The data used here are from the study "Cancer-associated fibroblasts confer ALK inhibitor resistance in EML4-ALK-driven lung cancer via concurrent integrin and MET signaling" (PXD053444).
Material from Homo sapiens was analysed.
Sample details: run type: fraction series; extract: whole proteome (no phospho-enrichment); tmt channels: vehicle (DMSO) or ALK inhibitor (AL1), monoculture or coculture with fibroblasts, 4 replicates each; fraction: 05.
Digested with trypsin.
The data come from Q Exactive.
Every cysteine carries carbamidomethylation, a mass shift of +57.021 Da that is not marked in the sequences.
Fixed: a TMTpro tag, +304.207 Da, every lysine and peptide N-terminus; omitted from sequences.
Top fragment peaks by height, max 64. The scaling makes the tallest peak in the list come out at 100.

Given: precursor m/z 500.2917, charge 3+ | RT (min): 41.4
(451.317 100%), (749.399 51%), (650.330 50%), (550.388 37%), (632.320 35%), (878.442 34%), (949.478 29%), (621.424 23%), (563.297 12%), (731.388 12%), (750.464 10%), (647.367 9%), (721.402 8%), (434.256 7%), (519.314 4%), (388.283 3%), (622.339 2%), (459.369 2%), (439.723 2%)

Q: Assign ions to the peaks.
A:
b1	434.26
y1	451.32
y2	550.39
b2	563.30
y3	621.42
a3	622.34
b3-H2O	632.32
b3	650.33
a4	721.40
b4-H2O	731.39
b4	749.40
y4	750.46
b5	878.44
b6	949.48

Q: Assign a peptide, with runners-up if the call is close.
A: EESVEAVK [firm]

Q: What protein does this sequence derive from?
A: Nestin (NES, P48681), residues 812 to 819.

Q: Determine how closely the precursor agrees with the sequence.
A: By calculation the m/z is 500.2918, which means an error of -0.2 ppm.

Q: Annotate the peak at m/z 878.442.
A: It is b5 at m/z 878.442: the first 5 residues (EESVE), charge 1+.

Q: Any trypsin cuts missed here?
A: Missed sites: 0.